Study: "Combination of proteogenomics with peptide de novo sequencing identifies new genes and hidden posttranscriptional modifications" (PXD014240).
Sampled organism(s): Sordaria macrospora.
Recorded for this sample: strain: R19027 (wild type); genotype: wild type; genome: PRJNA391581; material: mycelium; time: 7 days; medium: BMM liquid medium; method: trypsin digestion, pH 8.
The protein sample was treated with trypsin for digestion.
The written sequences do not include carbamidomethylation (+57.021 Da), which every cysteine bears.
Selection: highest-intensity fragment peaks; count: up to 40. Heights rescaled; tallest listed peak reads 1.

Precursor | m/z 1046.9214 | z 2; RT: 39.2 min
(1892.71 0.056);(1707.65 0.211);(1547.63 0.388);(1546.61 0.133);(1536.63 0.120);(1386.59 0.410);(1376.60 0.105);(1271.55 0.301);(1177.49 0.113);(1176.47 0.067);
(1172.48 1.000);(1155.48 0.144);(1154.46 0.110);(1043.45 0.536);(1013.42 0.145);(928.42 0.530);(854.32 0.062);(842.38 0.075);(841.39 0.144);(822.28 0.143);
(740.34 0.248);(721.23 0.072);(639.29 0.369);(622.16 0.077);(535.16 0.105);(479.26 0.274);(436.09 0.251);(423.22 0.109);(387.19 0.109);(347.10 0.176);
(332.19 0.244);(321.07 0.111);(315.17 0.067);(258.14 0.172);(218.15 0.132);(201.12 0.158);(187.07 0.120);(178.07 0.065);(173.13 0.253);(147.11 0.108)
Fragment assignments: 258.14 is y2-H2O, 1013.42 is y8, 423.22 is y3, 147.11 is y1, 1176.47 is y9
Plausible peptides:
* SVNEQCAQYSECDVFEK [0.60]